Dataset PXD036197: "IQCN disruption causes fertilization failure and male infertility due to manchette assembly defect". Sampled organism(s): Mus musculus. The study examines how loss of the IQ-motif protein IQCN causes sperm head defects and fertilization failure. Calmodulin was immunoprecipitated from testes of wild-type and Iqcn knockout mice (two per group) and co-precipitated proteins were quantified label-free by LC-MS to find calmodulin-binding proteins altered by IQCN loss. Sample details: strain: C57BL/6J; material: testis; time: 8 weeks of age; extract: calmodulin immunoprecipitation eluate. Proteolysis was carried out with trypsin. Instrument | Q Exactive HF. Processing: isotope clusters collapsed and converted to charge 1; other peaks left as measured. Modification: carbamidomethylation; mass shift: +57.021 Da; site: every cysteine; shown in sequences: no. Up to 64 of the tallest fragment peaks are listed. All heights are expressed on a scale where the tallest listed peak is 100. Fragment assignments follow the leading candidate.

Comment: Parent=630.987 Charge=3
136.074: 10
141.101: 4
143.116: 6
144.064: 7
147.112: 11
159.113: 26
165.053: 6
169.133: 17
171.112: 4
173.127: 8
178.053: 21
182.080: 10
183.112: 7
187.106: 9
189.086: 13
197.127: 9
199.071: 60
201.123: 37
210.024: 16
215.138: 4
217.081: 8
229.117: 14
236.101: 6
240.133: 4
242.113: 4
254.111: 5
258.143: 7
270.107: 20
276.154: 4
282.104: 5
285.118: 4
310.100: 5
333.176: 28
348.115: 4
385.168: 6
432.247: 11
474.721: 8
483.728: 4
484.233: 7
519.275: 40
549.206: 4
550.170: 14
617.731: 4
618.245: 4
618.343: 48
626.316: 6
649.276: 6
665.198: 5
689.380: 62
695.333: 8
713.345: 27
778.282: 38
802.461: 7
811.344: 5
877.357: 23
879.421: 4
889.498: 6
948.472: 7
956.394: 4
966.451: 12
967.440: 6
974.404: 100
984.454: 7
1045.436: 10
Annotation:
147.112 → y1
201.123 → a2
229.117 → b2
258.143 → y2-H2O
276.154 → y2
333.176 → y3
432.247 → y4
519.275 → y5
618.343 → y6
689.380 → y7
802.461 → y8
889.498 → y9
First choice: DIQMTQTPSSLAVSVGEK
How sure: near certain, 99%
Formula: C79H135N21O30S
Matched intensity: 31%
Cleavages seen: 10 of 17
Protein: CP1-5 light chain variable region (CP1-5VL, B5UB61)
Protein positions: 1-18
Observed mass: 1889.939 Da
Order taken from the database: D1-I2, Q3-S9